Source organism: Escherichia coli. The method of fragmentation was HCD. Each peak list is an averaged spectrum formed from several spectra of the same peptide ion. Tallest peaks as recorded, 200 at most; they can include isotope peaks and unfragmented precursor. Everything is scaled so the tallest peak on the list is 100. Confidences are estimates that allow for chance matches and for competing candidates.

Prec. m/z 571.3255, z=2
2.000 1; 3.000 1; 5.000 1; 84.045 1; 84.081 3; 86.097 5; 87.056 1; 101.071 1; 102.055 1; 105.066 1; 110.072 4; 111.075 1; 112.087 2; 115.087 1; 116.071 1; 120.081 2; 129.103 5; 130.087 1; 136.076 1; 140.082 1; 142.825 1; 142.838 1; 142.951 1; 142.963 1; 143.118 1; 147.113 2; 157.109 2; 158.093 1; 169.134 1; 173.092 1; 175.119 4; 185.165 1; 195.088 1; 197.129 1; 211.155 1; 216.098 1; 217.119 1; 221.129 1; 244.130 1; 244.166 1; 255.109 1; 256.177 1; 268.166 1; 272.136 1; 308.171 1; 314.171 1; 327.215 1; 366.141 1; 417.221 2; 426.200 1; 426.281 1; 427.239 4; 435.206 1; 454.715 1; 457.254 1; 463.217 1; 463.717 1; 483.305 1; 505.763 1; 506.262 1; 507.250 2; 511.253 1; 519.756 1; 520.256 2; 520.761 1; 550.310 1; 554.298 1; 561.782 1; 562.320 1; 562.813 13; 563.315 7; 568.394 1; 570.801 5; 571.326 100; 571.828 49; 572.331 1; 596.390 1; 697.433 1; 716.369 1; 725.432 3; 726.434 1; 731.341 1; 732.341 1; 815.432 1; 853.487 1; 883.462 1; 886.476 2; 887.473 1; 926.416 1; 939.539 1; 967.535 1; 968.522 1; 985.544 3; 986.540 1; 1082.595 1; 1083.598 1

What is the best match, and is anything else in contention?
{"RVAVGLEQNR": "confident"}

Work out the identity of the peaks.
y1 = 175.119, y3 = 417.221, y6 = 716.369, y7 = 815.432, y8 = 886.476, y9 = 985.544, b2 = 256.177, b3 = 327.215, b4 = 426.281, b5 = 483.305, b6 = 596.390, b7 = 725.432, b8 = 853.487, b9 = 967.535, y1-H2O = 157.109, y1-NH3 = 158.093, y2-NH3 = 272.136, y9-NH3 = 968.522, a6 = 568.394, a7 = 697.433, a9 = 939.539, parent-H2O++ = 562.320, parent-NH3++ = 562.813, parent++ = 571.326, imm E-H2O = 84.045, imm L/I = 86.097, imm N = 87.056, imm Q = 101.071, imm E = 102.055, imm R-NH3 = 112.087, parent-NH3++ isotope = 563.315, parent++ isotope = 571.828, parent++ 2nd isotope = 572.331, b7 isotope = 726.434, y8 isotope = 887.473, y9 isotope = 986.540